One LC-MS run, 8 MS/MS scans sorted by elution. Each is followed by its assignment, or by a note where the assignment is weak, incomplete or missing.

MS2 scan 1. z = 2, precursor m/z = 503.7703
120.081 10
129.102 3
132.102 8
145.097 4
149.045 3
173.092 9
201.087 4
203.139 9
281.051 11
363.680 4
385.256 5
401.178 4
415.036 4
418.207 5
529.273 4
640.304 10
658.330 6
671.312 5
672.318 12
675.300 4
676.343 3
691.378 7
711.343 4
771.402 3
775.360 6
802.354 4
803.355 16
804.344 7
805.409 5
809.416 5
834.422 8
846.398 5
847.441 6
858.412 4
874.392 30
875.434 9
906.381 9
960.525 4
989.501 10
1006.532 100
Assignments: none made
Leading candidate: no peptide assigned

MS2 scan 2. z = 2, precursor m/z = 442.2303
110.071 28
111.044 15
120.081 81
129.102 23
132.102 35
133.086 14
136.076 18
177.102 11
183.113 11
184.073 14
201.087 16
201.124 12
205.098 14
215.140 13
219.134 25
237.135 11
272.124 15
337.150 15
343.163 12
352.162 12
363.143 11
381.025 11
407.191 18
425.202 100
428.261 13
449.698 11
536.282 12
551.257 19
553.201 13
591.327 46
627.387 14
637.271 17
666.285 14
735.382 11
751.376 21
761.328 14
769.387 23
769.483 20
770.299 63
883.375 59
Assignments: none made
Leading candidate: no reliable match

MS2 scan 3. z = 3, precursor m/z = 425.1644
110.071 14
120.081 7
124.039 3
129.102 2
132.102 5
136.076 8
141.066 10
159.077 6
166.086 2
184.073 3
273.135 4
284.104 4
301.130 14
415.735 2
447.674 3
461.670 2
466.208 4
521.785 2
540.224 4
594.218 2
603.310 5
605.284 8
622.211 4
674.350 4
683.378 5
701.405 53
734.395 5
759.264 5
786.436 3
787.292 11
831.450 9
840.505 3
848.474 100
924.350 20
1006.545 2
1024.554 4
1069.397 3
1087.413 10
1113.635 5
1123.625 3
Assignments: none made
Leading candidate: none found

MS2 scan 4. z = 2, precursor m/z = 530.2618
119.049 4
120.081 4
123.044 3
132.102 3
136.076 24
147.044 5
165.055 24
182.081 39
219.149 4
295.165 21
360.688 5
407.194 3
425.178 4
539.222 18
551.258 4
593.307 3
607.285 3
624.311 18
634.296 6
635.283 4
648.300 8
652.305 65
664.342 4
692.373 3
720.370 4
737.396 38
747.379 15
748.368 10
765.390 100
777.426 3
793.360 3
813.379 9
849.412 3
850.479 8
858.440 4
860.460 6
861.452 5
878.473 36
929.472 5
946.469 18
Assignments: none made
Leading candidate: not identified

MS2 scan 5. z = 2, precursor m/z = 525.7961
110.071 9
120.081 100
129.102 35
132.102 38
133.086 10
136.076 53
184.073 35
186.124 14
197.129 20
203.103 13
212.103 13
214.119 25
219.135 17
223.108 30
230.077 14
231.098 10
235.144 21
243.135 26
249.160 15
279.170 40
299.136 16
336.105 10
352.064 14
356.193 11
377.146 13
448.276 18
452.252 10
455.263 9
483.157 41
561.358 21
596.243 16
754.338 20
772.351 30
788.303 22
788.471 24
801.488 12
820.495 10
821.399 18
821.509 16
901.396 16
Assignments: 132.102 [y1]; 219.135 [y2]; 448.276 [y4]; 561.358 [y5]; 821.509 [y7]; 230.077 [b2]; 377.146 [b3]; 120.081 [immonium F]
Leading candidate: NDFLLKTSL, 99%
PTMs: none | Calculated mass: 1049.5757 Da | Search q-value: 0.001 | Source protein: Intermembrane lipid transfer protein VPS13B (VPS13B, Q7Z7G8) | Organism: Homo sapiens | Order taken from the database: N1-D2, K6-T7

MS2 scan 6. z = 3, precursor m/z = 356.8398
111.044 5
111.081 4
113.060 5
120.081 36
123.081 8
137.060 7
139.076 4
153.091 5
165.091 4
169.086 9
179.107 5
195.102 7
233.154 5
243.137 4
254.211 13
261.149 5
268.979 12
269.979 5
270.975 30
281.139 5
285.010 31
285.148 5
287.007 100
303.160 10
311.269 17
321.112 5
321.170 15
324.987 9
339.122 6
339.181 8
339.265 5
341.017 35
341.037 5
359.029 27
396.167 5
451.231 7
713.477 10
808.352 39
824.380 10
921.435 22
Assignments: none made
Leading candidate: unassigned

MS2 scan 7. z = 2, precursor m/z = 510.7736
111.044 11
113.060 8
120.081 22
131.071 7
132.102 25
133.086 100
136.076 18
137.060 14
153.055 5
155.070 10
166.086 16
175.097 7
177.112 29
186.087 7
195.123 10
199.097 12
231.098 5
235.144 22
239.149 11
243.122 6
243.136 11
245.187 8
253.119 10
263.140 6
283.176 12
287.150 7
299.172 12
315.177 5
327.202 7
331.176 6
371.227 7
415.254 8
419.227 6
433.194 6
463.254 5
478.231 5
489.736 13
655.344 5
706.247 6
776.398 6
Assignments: none made
Leading candidate: no peptide assigned

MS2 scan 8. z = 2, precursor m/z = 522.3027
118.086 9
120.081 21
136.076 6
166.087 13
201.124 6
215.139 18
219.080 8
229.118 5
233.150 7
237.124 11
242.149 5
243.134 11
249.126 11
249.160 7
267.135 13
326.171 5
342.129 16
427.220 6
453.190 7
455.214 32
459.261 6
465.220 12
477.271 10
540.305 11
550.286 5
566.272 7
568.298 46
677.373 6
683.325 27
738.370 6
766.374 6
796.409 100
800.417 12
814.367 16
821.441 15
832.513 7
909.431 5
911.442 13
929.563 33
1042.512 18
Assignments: none made
Leading candidate: none found

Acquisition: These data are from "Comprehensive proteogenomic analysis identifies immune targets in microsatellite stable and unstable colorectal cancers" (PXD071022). This one is from Homo sapiens. Sample details: material: primary tumor tissue (large intestine); clinical group: colorectal adenocarcinoma; extract: HLA class I peptides (W6/32 immunoprecipitation). Digestion: none; peptides measured without protease treatment. MS/MS acquired on Orbitrap Ascend.